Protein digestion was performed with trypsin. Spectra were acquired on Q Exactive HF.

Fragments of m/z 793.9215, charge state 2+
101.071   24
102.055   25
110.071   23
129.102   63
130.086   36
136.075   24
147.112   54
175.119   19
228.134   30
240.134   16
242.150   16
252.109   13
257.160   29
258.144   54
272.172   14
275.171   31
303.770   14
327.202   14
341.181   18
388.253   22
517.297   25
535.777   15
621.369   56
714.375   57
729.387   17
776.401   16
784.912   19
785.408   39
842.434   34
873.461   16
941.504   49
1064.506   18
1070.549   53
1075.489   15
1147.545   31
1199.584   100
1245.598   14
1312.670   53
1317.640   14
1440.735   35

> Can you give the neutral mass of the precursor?
That works out to 1585.828 Da: (m/z − 1.00728) × 2.

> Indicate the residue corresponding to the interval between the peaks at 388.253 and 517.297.
It works out to 129.044, which fits glutamate (E) (residue mass 129.043).

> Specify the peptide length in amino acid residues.
A total of 13 residues.

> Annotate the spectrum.
147.112 = y1; 275.171 = y2; 388.253 = y3; 517.297 = y4; 873.461 = y7; 1317.640 = y11; 714.375 = b6; 842.434 = b7; 941.504 = b8; 1070.549 = b9; 535.777 = b9++; 1199.584 = b10; 1312.670 = b11; 1440.735 = b12; 129.102 = y1-H2O; 130.086 = y1-NH3; 257.160 = y2-H2O; 258.144 = y2-NH3; 784.912 = parent-H2O++; 785.408 = parent-NH3++; 228.134 = internal QV; 242.150 = internal LQ; 101.071 = Q immonium; 102.055 = E immonium

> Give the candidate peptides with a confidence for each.
IRETVDQVEELQK (99%)

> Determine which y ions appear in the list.
y1, y2, y3, y4, y7 and y11.

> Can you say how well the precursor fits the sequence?
Since the calculated m/z is 793.9229, the error works out to -1.7 ppm.